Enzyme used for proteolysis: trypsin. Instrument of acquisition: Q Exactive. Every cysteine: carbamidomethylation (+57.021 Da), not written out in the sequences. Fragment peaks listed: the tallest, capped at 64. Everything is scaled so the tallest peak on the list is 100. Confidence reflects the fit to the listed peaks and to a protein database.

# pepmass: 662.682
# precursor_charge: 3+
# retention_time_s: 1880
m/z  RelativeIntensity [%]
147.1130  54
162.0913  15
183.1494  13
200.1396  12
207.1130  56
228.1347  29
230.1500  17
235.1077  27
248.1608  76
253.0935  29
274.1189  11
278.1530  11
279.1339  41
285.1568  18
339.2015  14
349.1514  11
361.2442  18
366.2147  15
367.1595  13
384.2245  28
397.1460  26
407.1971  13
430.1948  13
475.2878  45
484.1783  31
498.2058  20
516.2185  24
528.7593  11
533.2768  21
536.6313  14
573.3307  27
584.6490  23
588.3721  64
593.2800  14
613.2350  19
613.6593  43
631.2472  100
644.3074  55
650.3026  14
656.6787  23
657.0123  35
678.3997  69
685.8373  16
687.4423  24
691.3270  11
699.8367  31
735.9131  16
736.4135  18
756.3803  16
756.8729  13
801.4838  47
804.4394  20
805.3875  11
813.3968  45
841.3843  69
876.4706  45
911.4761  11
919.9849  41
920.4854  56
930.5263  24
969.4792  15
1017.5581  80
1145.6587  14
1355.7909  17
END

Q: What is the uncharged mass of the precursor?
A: It is 1985.024 Da, since (m/z − 1.00728) × 3 gives that value.

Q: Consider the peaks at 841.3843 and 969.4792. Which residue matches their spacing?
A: The residue matching the gap of 128.0949 is lysine (K), residue mass 128.0950.

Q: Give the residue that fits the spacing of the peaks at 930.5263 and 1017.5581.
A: The spacing comes out at 87.0318. That corresponds to serine (S), residue mass 87.0320.

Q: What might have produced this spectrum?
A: FSGSHDPLKSENVINITK (99%)

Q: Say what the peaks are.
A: y1 = 147.11; int. IN-CO = 200.14; a2 = 207.11; int. IN = 228.13; y2-H2O = 230.15; b2 = 235.11; y2 = 248.16; int. HD = 253.09; b3-H2O = 274.12; y3 = 361.24; int. GSHD = 397.15; int. SENV = 430.19; y4 = 475.29; b5-H2O = 498.21; b5 = 516.22; b10^2 = 528.76; y10^2 = 573.33; y16^3 = 584.65; y5 = 588.37; b11^2 = 593.28; b6-H2O = 613.24; y17^3 = 613.66; b6 = 631.25; b12^2 = 650.30; p-H2O^3 = 656.68; p-NH3^3 = 657.01; y12^2 = 678.40; y6 = 687.44; b13-NH3^2 = 691.33; b13^2 = 699.84; y13^2 = 735.91; y13^2 iso1 = 736.41; b14^2 = 756.38; b14^2 iso1 = 756.87; y7 = 801.48; y14^2 = 804.44; b15^2 = 813.40; b8 = 841.38; y16^2 = 876.47; y17^2 = 919.98; y17^2 iso1 = 920.49; y8 = 930.53; b9 = 969.48; y9 = 1017.56; y10 = 1145.66; y12 = 1355.79